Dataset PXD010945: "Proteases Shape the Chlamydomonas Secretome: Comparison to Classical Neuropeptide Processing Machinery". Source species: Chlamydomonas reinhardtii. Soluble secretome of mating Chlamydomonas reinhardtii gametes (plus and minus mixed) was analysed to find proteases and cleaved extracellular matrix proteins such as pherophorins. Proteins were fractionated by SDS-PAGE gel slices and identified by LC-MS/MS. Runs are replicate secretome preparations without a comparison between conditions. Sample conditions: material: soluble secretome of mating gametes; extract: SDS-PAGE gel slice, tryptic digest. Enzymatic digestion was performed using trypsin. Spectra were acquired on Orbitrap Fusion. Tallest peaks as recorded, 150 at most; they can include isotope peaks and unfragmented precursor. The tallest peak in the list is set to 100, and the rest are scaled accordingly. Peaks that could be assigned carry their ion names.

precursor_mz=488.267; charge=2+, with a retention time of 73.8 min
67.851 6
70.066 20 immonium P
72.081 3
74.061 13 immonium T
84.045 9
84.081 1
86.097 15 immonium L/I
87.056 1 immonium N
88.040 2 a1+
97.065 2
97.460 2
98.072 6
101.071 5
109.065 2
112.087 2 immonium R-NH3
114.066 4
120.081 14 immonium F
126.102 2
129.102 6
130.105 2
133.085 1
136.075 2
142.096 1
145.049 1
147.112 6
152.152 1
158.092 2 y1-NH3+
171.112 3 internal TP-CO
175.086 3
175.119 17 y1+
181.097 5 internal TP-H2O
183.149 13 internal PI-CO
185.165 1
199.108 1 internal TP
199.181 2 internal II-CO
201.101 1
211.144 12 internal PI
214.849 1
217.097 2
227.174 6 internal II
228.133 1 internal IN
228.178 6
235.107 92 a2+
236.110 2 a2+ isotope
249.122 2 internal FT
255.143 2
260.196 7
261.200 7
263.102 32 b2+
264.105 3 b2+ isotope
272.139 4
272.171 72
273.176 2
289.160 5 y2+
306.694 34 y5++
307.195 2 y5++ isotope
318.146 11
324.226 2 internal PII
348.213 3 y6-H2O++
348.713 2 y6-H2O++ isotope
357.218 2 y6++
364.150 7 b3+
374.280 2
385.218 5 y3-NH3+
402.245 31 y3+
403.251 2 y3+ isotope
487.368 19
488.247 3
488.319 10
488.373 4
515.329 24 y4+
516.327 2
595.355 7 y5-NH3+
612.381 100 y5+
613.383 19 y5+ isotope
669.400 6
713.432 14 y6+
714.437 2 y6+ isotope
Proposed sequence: DFTPIINR
Conf.: secure, 99%
Intensity explained: 70% | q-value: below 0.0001 | Neutral mass: 974.519 Da